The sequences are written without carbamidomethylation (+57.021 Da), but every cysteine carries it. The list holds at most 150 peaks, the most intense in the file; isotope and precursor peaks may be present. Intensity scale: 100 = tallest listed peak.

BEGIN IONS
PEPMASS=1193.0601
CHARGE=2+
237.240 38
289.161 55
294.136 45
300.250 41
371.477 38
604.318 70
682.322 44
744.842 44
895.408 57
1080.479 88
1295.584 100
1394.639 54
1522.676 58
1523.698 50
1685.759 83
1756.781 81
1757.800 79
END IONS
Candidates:
* SLEEAVAYQVTNGQGAM(+31.99)PAFGGR	40%
Precursor neutral mass: 2384.106 Da
Identified fragments: y13 at 1295.584, y11 at 1080.479, y16 at 1685.759, y17 at 1756.781, y6 at 604.318, y15 at 1522.676, y9 at 895.408, y3 at 289.161, y14 at 1394.639

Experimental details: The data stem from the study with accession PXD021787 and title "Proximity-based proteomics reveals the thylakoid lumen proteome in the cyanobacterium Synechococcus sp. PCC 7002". Species in the dataset: Synechococcus sp. and Picosynechococcus sp. PCC 7002. APEX2 proximity labelling was used to map the thylakoid lumen proteome of the cyanobacterium Synechococcus sp. PCC 7002. Biotinylated proteins from cells expressing lumen-targeted PsbU-APEX2 were compared with those from cells expressing cytoplasmic GFP-APEX2 (two independent samples each) by label-free proteomics. Protein digestion was performed with trypsin. Mass spectrometer used: Q Exactive HF-X. The peak lists were processed by MaxQuant, which moves fragments of known charge to their 1+ m/z.